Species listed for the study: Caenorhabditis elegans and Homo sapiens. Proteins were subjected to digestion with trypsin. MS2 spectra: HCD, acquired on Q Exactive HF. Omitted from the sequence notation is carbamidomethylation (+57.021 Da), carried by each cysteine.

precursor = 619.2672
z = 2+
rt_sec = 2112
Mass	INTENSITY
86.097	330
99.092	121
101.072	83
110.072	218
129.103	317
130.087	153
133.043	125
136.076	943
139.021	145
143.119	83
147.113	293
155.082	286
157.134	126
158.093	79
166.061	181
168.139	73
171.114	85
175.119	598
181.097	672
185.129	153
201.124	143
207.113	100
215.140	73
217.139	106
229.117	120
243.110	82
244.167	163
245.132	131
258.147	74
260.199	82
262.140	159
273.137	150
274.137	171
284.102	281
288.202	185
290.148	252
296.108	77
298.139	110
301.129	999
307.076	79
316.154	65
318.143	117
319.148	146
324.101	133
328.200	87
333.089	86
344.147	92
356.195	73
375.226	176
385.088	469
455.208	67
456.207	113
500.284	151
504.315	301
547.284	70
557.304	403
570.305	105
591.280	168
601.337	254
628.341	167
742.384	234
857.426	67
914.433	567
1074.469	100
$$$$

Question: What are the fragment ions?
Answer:
ion	m/z
y1 +R	175.119
y2 +D	290.148
y4 +PI	500.284
y5 +G	557.304
y6 +A	628.341
y7 +N	742.384
y9 +GD	914.433
y10 +C	1074.469
b2 +YC	324.101
y1-NH3	158.093
a2	296.108
int. NAG	243.110
int. CGD	333.089
immonium L/I	86.097
immonium C(cam)	133.043
immonium Y	136.076

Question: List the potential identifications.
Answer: YCGDNAGPIDR, 99%